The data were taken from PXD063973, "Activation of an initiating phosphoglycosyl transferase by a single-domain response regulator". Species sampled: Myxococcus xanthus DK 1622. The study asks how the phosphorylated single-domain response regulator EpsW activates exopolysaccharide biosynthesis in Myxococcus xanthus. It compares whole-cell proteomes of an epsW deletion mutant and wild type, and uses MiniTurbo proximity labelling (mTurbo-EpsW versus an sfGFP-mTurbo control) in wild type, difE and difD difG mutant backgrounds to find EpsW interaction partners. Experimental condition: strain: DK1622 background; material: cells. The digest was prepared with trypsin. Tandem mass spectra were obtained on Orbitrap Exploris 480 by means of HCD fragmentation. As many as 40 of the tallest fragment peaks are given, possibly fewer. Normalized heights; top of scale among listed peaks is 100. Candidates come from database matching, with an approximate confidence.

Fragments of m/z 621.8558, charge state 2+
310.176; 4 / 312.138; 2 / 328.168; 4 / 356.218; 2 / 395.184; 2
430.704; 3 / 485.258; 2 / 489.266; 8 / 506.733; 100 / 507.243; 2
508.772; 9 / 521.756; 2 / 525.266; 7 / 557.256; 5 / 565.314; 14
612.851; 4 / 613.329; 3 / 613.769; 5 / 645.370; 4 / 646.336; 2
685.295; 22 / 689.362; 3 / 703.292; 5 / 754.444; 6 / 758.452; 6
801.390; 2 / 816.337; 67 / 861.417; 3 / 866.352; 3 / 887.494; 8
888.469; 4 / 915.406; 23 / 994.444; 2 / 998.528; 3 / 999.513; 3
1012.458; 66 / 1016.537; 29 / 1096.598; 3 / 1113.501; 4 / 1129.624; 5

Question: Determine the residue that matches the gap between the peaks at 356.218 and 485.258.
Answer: A difference of 129.040 is observed; it matches glutamate (E), residue mass 129.043.

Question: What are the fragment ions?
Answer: 489.266 (y5+), 645.370 (y6+ +R), 758.452 (y7+ +L), 887.494 (y8+ +E), 1016.537 (y9+ +E), 508.772 (y9++), 1129.624 (y10+ +L), 565.314 (y10++), 356.218 (b3+ +LLE), 485.258 (b4+ +E), 754.444 (b6+ +LR), 1096.598 (b10+), 998.528 (y9-H2O+), 999.513 (y9-NH3+), 612.851 (precursor-H2O++)

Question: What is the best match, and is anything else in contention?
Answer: LLEELRPGSTK
Estimated confidence: 99%
Other candidates: none
Another precursor seems to contribute: MTPVMC(cam)GSAYK, 2+, precursor 622.78. Ions: 310.176 (y2+), 525.266 (y5+), 685.295 (y6+), 816.337 (y7+), 915.406 (y8+), 1012.458 (y9+), 1113.501 (y10+)